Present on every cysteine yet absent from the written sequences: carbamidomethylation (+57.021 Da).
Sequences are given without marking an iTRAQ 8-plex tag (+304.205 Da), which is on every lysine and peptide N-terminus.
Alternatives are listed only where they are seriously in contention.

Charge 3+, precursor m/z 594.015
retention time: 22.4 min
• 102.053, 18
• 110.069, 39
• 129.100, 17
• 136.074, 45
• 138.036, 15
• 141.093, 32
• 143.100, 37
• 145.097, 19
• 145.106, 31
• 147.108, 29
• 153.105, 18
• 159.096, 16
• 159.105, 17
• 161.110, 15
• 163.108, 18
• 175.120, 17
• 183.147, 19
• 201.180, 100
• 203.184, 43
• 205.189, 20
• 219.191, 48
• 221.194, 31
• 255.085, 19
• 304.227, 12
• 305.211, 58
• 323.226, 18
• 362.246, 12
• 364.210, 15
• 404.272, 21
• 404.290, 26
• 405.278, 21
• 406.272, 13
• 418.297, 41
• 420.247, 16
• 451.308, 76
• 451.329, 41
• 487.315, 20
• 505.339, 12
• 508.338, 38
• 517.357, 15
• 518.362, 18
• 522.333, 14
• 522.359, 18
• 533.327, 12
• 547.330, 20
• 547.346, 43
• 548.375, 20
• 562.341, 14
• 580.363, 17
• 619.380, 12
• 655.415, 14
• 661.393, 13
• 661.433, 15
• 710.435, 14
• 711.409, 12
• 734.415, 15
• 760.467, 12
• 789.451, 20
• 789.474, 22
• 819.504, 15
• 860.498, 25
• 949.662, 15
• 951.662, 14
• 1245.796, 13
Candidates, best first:
  IEIEAPLSTAK, 90%
Modified residues: only the fixed ones; Chemical formula: C66[13C]14H138N18[15N]2O24; Theoretical neutral mass: 1779.0603 Da; Share of listed intensity explained: 11%; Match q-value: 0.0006; Neutral mass: 1779.023 Da
Assignments: 418.297: b1; 505.339: y2-17; 522.359: y2; 547.346: b2; 710.435: y4; 789.474: b4; 860.498: b5

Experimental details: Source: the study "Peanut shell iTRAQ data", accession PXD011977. The sample is from Arachis hypogaea. The sample: run type: fraction series; material: shell; extract: high-pH reversed-phase peptide fraction; itraq channels: mixed treatment conditions. Digestion was done with trypsin. Which instrument? TripleTOF 5600.